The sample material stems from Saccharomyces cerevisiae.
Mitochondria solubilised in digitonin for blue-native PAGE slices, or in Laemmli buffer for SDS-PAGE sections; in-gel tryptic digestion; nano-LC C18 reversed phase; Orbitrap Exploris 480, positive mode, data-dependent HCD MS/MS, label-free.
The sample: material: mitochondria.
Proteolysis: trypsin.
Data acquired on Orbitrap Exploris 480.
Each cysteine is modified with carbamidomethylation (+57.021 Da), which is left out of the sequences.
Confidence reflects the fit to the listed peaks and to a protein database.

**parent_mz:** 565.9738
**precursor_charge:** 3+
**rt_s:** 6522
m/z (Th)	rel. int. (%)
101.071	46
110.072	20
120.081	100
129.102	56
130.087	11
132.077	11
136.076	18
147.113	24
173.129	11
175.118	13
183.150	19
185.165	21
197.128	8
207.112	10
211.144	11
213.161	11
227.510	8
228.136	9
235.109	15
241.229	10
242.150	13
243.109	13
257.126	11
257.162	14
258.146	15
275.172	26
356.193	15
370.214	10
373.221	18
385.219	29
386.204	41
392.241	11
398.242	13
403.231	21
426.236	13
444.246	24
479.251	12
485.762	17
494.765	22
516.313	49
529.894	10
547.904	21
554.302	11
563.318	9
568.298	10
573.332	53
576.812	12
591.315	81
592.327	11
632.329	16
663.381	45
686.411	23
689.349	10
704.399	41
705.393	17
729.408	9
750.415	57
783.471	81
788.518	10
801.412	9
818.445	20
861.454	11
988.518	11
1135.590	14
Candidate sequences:
  KSLDFLNQSFIQQK	99%
Modifications: none
Elemental formula: C77H122N20O23
Precursor error: +0.2 ppm
Share of listed intensity explained: 59%
Backbone bonds with an ion: 10 of 13
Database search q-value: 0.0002
Protein match: Cytochrome b-c1 complex subunit 1, mitochondrial (COR1, P07256)
Protein's organism: Saccharomyces cerevisiae
Measured neutral mass: 1694.900 Da
Cleavage: one end was not made by the enzyme
Order not shown by the fragments: K1-D4
Fragment assignments: 101.071 [imm. Q] | 120.081 [imm. F] | 129.102 [y1-H2O] | 130.087 [y1-NH3] | 147.113 [y1] | 207.112 [SF-CO internal] | 228.136 [LN internal] | 235.109 [SF internal] | 242.150 [IQ internal] | 243.109 [NQ internal] | 257.126 [QQ internal] | 257.162 [y2-H2O] | 258.146 [y2-NH3] | 275.172 [y2] | 356.193 [LNQ internal] | 385.219 [y3-H2O] | 386.204 [y3-NH3] | 403.231 [y3] | 426.236 [b4-H2O] | 444.246 [b4] | 516.313 [y4] | 563.318 [a5] | 591.315 [b5] | 663.381 [y5] | 704.399 [b6] | 750.415 [y6] | 801.412 [b7-NH3] | 818.445 [b7] | 861.454 [y7-NH3]